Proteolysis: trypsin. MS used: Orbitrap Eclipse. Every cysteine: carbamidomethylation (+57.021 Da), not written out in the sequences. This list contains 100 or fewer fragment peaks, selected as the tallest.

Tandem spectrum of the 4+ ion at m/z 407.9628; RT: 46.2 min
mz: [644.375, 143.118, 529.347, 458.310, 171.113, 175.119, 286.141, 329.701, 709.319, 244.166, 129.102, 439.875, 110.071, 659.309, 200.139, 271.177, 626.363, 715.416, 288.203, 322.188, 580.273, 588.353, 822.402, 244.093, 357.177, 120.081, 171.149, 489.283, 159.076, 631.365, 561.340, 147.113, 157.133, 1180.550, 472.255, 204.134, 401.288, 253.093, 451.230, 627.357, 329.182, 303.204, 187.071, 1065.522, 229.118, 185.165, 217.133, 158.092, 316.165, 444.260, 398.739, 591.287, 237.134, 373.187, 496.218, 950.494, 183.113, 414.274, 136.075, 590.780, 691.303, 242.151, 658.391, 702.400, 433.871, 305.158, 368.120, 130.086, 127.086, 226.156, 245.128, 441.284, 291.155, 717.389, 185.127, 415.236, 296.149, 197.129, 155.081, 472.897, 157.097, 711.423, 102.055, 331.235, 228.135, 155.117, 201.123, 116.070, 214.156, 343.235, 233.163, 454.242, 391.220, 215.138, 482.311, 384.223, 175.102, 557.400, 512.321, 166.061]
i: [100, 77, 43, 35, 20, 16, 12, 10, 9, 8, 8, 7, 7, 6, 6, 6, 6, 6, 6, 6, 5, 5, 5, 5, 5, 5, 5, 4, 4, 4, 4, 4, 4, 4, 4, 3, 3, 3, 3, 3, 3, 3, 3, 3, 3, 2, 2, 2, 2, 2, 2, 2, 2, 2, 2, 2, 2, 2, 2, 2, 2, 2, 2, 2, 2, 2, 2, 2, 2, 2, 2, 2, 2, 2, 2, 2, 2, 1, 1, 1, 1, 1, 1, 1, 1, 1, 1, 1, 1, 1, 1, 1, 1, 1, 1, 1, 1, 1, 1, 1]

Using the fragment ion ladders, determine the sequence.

Precursor neutral mass is 1627.822 Da (m/z 407.9628, charge state 4+).

y-ion ladder, read starting at the C-terminus, from H2O plus a proton (19.018):
y1 175.119: +156.101 = R
y2 322.188: +147.069 = F
y3 451.230: +129.042 = E
y4 580.273: +129.043 = E
y5 709.319: +129.046 = E
y6 822.402: +113.083 = L/I
y7 950.494: +128.092 = K
y8 1065.522: +115.028 = D
y9 1180.550: +115.028 = D
Remaining mass between the last y ion and MH+: 448.28 = a stretch of undetermined residues

That gives [gap 448.28]DDKLEEEFR; these steps do not settle the rest. I and L are not distinguished.

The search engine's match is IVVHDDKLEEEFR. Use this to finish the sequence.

IVVH weighs 448.280, for the gap of 448.28.
Total: 1627.821 Da calculated, 1627.822 Da from the precursor.

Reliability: 99%
What each peak is: 175.119: y1, 322.188: y2, 451.230: y3, 580.273: y4, 709.319: y5, 822.402: y6, 950.494: y7, 1065.522: y8, 1180.550: y9, 590.780: y9^2, 659.309: y10^2, 439.875: y10^3, 472.897: y11^3, 158.092: y1-NH3, 305.158: y2-NH3, 691.303: y5-H2O, 185.165: a2, 102.055: E immonium, 110.071: H immonium, 120.081: F immonium, 591.287: y9^2 isotope
Apparently also in the isolation window: GLDAGLIR/2 at m/z 407.74, with 171.113: b2, 286.141: b3, 288.203: y2, 357.177: b4, 401.288: y3, 458.310: y4, 529.347: y5, 644.375: y6